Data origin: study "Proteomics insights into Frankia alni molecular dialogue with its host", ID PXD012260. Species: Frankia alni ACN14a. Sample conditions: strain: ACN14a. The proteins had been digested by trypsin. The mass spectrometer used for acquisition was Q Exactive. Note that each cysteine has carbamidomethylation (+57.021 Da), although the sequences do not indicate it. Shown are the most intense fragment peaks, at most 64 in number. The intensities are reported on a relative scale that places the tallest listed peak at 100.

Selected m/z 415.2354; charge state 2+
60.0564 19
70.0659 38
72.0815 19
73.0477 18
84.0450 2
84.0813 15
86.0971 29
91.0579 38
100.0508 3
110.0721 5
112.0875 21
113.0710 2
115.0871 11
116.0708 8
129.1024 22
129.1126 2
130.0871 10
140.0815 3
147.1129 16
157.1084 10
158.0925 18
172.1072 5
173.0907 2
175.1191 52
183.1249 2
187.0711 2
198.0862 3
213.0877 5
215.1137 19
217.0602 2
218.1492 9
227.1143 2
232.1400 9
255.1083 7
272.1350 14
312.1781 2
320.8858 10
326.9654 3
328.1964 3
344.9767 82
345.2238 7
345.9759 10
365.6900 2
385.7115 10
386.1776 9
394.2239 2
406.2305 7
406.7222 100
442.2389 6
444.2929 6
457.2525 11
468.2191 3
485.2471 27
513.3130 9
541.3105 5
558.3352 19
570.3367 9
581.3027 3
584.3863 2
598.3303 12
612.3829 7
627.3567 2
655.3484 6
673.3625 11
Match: RDNVIGR [confident, 99%]
Precursor mass error: -0.4 ppm | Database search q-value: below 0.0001 | Protein match: ATPase (FRAAL2341, Q0RN99) | Measured neutral mass: 828.456 Da | Order taken from the database: none
Annotation: 72.0815: imm V, 86.0971: imm L/I, 112.0875: imm R-NH3, 129.1126: a1, 157.1084: y1-H2O, 158.0925: y1-NH3, 175.1191: y1, 215.1137: y2-NH3, 232.1400: y2, 255.1083: b2-NH3, 272.1350: b2, 328.1964: y3-NH3, 345.2238: y3, 386.1776: b3, 406.2305: precursor-H2O 2+, 406.7222: precursor-NH3 2+, 444.2929: y4, 457.2525: a4, 468.2191: b4-NH3, 485.2471: b4, 541.3105: y5-NH3, 558.3352: y5, 570.3367: a5, 581.3027: b5-NH3, 598.3303: b5, 627.3567: a6, 655.3484: b6, 673.3625: y6